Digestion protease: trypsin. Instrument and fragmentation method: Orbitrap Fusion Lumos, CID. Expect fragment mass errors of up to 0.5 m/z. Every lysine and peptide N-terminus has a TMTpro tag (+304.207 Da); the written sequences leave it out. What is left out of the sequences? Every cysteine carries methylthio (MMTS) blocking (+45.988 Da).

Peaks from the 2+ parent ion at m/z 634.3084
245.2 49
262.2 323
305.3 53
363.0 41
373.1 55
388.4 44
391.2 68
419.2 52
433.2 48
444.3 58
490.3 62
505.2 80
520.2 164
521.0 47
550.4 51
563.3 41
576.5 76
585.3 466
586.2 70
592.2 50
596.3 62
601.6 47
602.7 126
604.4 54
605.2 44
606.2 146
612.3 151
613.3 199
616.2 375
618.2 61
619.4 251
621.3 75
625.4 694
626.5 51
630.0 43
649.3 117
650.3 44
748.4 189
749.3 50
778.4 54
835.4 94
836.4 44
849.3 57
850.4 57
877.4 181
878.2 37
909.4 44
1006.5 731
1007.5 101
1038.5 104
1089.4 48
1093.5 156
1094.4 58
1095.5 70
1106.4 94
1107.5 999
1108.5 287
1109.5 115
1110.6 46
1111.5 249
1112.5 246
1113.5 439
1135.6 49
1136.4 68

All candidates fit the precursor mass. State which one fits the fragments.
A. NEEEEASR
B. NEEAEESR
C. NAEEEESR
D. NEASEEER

Choice C, NAEEEESR. The counts of b and y ions that match are 5 for A, 9 for B, 13 for C and 7 for D.

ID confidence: 0.99
Peaks accounted for: 262.2 [y2]; 373.1 [y3-18]; 391.2 [y3]; 419.2 [b1]; 490.3 [b2]; 520.2 [y4]; 619.4 [b3]; 625.4 [prec-18^2]; 649.3 [y5]; 650.3 [y5 M+1]; 748.4 [b4]; 749.3 [b4 M+1]; 778.4 [y6]; 849.3 [y7]; 877.4 [b5]; 1006.5 [b6]; 1007.5 [b6 M+1]; 1093.5 [b7]; 1094.4 [b7 M+1]